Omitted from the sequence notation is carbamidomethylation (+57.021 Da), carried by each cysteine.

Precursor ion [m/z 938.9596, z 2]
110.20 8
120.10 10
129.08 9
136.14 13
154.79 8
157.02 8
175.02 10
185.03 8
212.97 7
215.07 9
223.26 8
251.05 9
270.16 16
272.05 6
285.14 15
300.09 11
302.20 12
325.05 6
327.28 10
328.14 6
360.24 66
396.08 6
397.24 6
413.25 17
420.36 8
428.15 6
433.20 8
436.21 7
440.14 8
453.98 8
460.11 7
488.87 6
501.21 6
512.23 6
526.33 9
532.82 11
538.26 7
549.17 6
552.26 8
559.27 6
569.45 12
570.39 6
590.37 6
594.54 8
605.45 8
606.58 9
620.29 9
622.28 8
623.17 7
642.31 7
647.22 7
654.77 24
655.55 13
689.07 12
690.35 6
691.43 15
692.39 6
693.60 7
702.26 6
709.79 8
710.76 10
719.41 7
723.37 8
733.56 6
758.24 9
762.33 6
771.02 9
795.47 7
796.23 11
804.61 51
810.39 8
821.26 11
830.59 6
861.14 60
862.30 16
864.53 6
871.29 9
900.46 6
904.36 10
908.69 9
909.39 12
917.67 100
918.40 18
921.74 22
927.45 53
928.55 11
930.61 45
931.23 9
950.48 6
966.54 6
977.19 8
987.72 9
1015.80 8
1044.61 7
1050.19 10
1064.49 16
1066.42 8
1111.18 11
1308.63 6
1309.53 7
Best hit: (carb)-LIGNQPFHGFTFDGQR [more likely than not]
Neutral mass: 1875.905 Da
Explained peaks:
175.02	y1
360.24	y3
622.28	y5
723.37	y6
927.45	y8
1064.49	y9
532.82	y9++
606.58	y10++
1308.63	y11
654.77	y11++
804.61	y14++
861.14	y15++
270.16	b2
327.28	b3
569.45	b5
950.48	b8
285.14	y2-H2O
909.39	y8-H2O
552.26	b5-NH3
795.47	b7-H2O
129.08	a1
413.25	a4
110.20	Imm-H
120.10	Imm-F
928.55	y8 isotope

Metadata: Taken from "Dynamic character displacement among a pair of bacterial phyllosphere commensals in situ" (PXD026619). Species in the dataset: Rhizobium sp. Leaf68 and Sphingomonas sp. Leaf257. Digestion was done with trypsin. Spectra from Orbitrap Fusion, fragmentation method HCD. Expect fragment mass errors of up to 0.5 m/z.